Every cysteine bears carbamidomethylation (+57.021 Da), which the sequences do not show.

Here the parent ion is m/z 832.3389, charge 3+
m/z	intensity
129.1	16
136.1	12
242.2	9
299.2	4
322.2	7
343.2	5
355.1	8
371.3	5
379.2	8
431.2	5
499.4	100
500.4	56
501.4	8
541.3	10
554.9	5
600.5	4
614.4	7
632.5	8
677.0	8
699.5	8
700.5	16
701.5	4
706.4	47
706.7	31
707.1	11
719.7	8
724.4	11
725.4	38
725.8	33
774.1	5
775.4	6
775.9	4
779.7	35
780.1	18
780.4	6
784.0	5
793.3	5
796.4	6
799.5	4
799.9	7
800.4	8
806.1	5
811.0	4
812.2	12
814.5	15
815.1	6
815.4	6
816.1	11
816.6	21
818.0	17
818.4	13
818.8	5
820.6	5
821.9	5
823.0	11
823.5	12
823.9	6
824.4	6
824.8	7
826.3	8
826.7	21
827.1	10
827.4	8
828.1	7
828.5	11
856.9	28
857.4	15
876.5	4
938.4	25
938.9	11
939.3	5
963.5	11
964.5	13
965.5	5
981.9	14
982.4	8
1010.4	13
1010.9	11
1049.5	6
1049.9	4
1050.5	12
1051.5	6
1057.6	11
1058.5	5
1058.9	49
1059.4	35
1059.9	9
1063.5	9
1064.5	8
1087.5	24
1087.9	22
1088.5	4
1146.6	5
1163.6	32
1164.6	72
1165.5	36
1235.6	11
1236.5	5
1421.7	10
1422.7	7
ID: [Carbamyl]-DYGPGSYGGMDRDYGHGSYGGQR
Confidence: 0.65
Competing matches: another sequence or form (confidence 0.35)
Matched peaks:
* 136.1 = imm. Y
* 322.2 = b2
* 343.2 = y3-NH3
* 379.2 = b3
* 431.2 = y8²⁺
* 541.3 = y10²⁺
* 677.0 = y12²⁺
* 706.4 = y20³⁺ or y7-H2O
* 724.4 = y7
* 725.4 = y21³⁺ or y13-H2O²⁺
* 779.7 = y22³⁺
* 799.9 = y14²⁺
* 818.0 = b15²⁺
* 826.7 = p-H2O³⁺
* 828.5 = y15²⁺
* 856.9 = y16²⁺
* 938.4 = y17²⁺
* 981.9 = y18²⁺
* 1010.4 = y19²⁺ or b10-H2O
* 1058.9 = y20²⁺
* 1063.5 = y10-H2O
* 1087.5 = y21²⁺

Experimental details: Material from Homo sapiens was analysed. The proteins were cleaved with trypsin. The spectra come from Orbitrap Fusion Lumos, and fragmentation was by HCD. Fragment tolerance: 0.5 m/z.